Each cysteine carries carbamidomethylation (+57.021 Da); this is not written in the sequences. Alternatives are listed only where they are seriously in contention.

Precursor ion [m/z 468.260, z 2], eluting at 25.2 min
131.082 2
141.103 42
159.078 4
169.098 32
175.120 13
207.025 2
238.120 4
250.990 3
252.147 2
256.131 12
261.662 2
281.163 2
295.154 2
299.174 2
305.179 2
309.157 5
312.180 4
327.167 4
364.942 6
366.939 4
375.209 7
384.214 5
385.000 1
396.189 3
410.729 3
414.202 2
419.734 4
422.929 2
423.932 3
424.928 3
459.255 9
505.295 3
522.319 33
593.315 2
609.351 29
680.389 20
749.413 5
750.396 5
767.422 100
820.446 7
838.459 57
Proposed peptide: PASASPLHR
Confidence in the match: secure, 99%
Runners-up: -
Intensity explained: 93%
Bonds covered: 7 of 8
Taxon: Homo sapiens
Measured neutral mass: 934.505 Da
Order not shown by the fragments: P6-L7
Peak annotations: 175.12 (y1) | 312.18 (y2) | 522.32 (y4) | 261.66 (y4 2+) | 609.35 (y5) | 305.18 (y5 2+) | 680.39 (y6) | 767.42 (y7) | 384.21 (y7 2+) | 838.46 (y8) | 419.73 (y8 2+) | 169.10 (b2) | 256.13 (b3) | 327.17 (b4) | 414.20 (b5) | 295.15 (y2-NH3) | 505.30 (y4-NH3) | 749.41 (y7-H2O) | 750.40 (y7-NH3) | 375.21 (y7-H2O 2+) | 820.45 (y8-H2O) | 410.73 (y8-H2O 2+) | 238.12 (b3-H2O) | 309.16 (b4-H2O) | 396.19 (b5-H2O) | 141.10 (a2) | 299.17 (a4) | 459.26 (prec-H2O 2+) | 131.08 (internal AS-CO) | 159.08 (internal AS)

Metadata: Sample from Homo sapiens. Method used for fragmentation: HCD.